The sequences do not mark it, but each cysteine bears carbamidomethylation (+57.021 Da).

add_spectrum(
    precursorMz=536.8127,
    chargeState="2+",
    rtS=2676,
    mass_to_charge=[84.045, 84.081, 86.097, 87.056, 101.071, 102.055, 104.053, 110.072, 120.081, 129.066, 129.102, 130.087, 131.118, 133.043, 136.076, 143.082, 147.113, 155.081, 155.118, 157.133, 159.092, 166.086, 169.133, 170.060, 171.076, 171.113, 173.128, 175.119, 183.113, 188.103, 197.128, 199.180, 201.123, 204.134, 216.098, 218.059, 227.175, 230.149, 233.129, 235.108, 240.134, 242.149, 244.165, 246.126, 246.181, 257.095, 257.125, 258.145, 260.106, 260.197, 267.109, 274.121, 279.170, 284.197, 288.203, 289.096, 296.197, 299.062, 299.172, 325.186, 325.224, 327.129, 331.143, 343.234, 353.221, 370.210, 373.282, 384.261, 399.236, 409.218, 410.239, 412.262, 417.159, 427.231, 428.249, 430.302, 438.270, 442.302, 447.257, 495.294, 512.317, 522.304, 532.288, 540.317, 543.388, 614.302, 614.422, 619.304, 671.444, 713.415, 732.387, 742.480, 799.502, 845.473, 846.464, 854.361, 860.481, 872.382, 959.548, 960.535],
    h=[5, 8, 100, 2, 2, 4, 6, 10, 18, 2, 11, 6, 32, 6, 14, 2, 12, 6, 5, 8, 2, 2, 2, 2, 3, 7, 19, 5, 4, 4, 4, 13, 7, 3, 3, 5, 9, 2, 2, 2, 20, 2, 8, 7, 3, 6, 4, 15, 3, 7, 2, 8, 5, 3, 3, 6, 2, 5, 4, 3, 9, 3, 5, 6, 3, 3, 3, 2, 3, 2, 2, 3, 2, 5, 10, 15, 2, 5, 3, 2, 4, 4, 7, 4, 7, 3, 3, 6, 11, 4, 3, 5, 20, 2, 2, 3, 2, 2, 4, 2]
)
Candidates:
1) LCGAGAIGLLK - very high
Modified residues: only the fixed ones; Elemental formula: C47H85N13O13S; Monoisotopic mass: 1071.6111 Da; Precursor error: -0.2 ppm; Bonds covered: 9 of 10; Taxon: Ovis aries; Residues whose order the peaks leave open: L1-C2
Explained peaks:
147.113 y(1)
260.197 y(2)
373.282 y(3)
430.302 y(4)
543.388 y(5)
614.422 y(6)
671.444 y(7)
742.480 y(8)
799.502 y(9)
274.121 b(2)
331.143 b(3)
129.102 y(1)-H2O
130.087 y(1)-NH3
246.126 a(2)
242.149 internal-GAI
257.125 internal-GAGA
284.197 internal-IGL
289.096 internal-CGA
299.172 internal-GAIG
84.081 imm K-NH3
86.097 imm L/I
133.043 imm C(cam)

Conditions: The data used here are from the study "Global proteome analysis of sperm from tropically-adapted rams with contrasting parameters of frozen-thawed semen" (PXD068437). The sample derives from Ovis aries. Recorded for this sample: strain: hair sheep. Protease used: trypsin. Instrument = Q Exactive Plus.